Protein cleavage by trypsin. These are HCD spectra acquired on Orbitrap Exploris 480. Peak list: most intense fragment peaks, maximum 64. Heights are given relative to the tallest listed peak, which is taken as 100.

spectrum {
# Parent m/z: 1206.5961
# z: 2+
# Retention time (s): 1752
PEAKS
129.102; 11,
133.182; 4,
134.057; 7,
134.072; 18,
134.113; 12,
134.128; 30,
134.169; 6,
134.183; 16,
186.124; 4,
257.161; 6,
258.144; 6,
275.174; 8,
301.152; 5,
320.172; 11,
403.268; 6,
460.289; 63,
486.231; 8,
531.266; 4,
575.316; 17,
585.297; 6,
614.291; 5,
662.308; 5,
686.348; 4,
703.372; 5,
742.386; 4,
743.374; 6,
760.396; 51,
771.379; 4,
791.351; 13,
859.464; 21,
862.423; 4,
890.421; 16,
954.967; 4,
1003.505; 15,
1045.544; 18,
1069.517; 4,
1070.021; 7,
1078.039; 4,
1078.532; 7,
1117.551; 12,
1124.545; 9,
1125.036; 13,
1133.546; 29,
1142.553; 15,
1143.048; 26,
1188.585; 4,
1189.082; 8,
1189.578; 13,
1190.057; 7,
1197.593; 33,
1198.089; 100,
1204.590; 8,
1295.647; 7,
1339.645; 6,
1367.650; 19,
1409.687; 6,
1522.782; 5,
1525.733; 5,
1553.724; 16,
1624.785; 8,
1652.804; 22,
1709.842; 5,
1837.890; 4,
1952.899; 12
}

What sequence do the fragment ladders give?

The precursor, m/z 1206.5961 with charge state 2+, has neutral mass 2411.178 Da.

y series, read from the C-terminus, starting from water plus a proton (19.018):
y2 275.174: +256.156 = maybe K + Q; order not shown
y3 403.268: +128.094 = K
y4 460.289: +57.021 = G
y5 575.316: +115.027 = D
y6 703.372: +128.056 = Q
y7 760.396: +57.024 = G
y8 859.464: +99.068 = V
y9 1045.544: +186.080 = W
y11 1295.647: +250.103 = maybe S + Y; order not shown
y12 1409.687: +114.040 = N
y13 1522.782: +113.095 = L/I
Last y ion to whole peptide (MH+): 889.40 = a gap (residues unknown)

The b ladder begins at 1.007 (a proton) and is read from the N-terminus:
b2 320.172: +319.165 = maybe R + Y; order not shown
b4 531.266: +211.094 = maybe N + P; order not shown
b5 662.308: +131.042 = M
b6 791.351: +129.043 = E
b7 890.421: +99.070 = V
b8 1003.505: +113.084 = L/I
b9 1117.551: +114.046 = N
b10 1204.590: +87.039 = S
b11 1367.650: +163.060 = Y
b12 1553.724: +186.074 = W
b13 1652.804: +99.080 = V
b15 1837.890: +185.086 = maybe A + N, or G + Q; order not shown
b16 1952.899: +115.009 = D

Together the steps give [gap 319.165][gap 211.094]MEVLNSYWVGQDGK[gap 256.156], with each open stretch written as its mass. Mass does not tell L from I, so L stands for either.

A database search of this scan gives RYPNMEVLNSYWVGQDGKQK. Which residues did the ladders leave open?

RY accounts for the 319.165 gap (calc. 319.164).
PN accounts for the 211.094 gap (calc. 211.096).
QK accounts for the 256.156 gap (calc. 256.154).
Whole peptide: calculated 2411.169 Da, measured 2411.178.

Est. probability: 99%
Matched peaks: y(1)-H2O (129.102), GK internal (186.124), y(2)-H2O (257.161), y(2)-NH3 (258.144), y(2) (275.174), DGK internal (301.152), b(2) (320.172), y(3) (403.268), y(4) (460.289), b(4) (531.266), y(5) (575.316), b(5) (662.308), y(6)-NH3 (686.348), y(6) (703.372), y(7)-H2O (742.386), y(7)-NH3 (743.374), y(7) (760.396), b(6) (791.351), y(8) (859.464), a(7) (862.423), b(7) (890.421), b(8) (1003.505), y(9) (1045.544), b(18) 2+ (1069.517), b(18) 2+ isotope (1070.021), b(9) (1117.551), b(19)-H2O 2+ (1124.545), b(19)-NH3 2+ (1125.036), b(19) 2+ (1133.546), precursor-H2O 2+ (1197.593), precursor-NH3 2+ (1198.089), b(10) (1204.590), y(11) (1295.647), a(11) (1339.645), b(11) (1367.650), y(12) (1409.687), y(13) (1522.782), a(12) (1525.733), b(12) (1553.724), b(13) (1652.804), b(15) (1837.890), b(16) (1952.899)